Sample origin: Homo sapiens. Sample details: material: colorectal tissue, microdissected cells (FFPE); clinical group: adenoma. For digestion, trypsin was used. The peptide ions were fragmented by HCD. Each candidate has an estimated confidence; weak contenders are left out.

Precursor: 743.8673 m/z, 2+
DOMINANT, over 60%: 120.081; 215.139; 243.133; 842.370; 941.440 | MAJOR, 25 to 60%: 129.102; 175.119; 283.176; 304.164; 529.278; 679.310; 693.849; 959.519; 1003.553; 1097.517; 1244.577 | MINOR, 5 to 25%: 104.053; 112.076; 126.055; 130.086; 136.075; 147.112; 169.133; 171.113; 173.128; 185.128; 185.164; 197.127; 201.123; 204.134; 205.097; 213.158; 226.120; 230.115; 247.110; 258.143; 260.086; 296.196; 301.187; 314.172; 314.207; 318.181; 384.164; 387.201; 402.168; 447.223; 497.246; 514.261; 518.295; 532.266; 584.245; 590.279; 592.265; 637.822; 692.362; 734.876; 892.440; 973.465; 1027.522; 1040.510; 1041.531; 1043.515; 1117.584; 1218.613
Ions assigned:
147.112 y1 +K
204.134 y2 +G
592.265 y5 +C(cam)VE
679.310 y6 +S
842.370 y7 +Y
941.440 y8 +V
1040.510 y9 +V
1097.517 y10 +G
1244.577 y11 +F
243.133 b2 +IE
447.223 b4 +FG
129.102 y1-H2O
130.086 y1-NH3
215.139 a2
205.097 internal FG
304.164 internal FGV
120.081 imm. F
136.075 imm. Y
Proposed peptide: IEFGVVYSC(cam)VEGK 0.99
Elemental formula: C67H103N15O21S; Calculated monoisotopic mass: 1485.7174 Da; Matched intensity: 50%; Cleavages seen: 9 of 12; Protein: Inositol monophosphatase 1 (IMPA1, P29218); Protein positions: 117-129; Taxon: Homo sapiens; Neutral mass: 1485.720 Da